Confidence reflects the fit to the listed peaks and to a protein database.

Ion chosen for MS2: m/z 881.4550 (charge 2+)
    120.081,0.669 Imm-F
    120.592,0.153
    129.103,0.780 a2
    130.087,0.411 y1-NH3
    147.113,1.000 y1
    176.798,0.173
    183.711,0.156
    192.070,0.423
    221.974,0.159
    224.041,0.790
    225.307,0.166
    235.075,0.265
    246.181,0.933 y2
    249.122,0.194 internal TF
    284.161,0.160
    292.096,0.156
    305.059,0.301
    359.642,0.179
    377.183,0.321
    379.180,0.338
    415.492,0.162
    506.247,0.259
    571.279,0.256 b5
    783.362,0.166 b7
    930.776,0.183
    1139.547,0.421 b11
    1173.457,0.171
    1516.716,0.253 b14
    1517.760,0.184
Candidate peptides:
1. GVEERPDGVTVTFEVK (90%)
Formula: C77H124N20O27 | Theoretical neutral mass: 1760.8945 Da | Intensity explained: 52% | Bond coverage: 5 of 15 | Protein: Dihydrolipoyl dehydrogenase (pdhD, P21880) | Position in protein: 243-258 | Species: Bacillus subtilis

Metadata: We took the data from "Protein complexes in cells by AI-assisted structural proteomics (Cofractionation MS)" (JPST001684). Taxonomy: Bacillus subtilis subsp. subtilis str. 168. Sample details: strain: 168. Digestion was done with trypsin. The experiment used Q Exactive as its mass spectrometer.